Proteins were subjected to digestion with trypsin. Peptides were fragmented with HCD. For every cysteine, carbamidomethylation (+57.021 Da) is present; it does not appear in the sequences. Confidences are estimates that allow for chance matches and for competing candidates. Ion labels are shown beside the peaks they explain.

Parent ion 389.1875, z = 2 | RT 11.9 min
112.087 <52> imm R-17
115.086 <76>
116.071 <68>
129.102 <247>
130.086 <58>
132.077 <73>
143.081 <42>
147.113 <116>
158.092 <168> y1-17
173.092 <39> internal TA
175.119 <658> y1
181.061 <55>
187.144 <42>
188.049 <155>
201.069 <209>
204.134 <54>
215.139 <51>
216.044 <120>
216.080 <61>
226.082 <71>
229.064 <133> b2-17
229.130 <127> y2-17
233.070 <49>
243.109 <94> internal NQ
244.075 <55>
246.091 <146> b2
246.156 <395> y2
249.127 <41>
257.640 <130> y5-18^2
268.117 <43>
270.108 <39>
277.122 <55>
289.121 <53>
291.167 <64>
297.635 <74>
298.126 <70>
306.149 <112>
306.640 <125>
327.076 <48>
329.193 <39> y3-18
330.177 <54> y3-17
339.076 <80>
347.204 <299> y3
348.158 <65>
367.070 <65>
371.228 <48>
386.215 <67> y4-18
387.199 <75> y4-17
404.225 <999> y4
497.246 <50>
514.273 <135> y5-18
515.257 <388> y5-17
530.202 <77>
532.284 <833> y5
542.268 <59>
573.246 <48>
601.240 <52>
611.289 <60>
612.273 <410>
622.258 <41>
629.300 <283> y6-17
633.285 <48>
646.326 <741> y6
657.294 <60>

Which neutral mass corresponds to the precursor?
776.360 Da, found by subtracting 1.00728 from the m/z and multiplying the difference by 2.

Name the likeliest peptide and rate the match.
  MNQGTAR [0.99]

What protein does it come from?
Matrin-3 (MATR3, P43243), residues 45 to 51.